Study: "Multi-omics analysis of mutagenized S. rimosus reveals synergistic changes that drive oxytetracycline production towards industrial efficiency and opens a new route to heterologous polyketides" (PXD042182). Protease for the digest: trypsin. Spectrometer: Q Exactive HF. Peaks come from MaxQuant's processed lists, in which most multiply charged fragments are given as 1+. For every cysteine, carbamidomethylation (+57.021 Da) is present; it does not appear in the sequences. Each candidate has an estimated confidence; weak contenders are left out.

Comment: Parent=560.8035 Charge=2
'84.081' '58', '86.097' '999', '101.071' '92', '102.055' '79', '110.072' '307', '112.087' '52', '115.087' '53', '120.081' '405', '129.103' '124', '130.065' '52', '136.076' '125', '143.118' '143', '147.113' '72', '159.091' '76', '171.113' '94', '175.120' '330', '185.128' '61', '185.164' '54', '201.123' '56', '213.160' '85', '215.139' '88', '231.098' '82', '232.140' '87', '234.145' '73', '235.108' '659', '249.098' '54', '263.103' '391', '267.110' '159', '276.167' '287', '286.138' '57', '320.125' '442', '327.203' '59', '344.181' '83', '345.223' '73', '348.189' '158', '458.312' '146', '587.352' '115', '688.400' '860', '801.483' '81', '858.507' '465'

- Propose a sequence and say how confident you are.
  DFGITEIIGR
Conf.: high, 99%

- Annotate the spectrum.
  86.097,Imm-L/I
102.055,Imm-E
112.087,Imm-R-17
120.081,Imm-F
143.118,internal-GI-28
171.113,internal-GI
175.120,y1
215.139,internal-IT
231.098,internal-TE
232.140,y2
235.108,a2
263.103,b2
320.125,b3
344.181,internal-ITE
345.223,y3
458.312,y4
587.352,y5
688.400,y6
801.483,y7
858.507,y8

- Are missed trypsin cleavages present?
  No missed cleavages.

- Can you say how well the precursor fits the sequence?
  m/z (calc) = 560.8035; error = 0.0 ppm.

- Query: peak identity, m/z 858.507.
  At m/z 858.507 the ion is y8, which denotes the last 8 residues (GITEIIGR), charge 1+.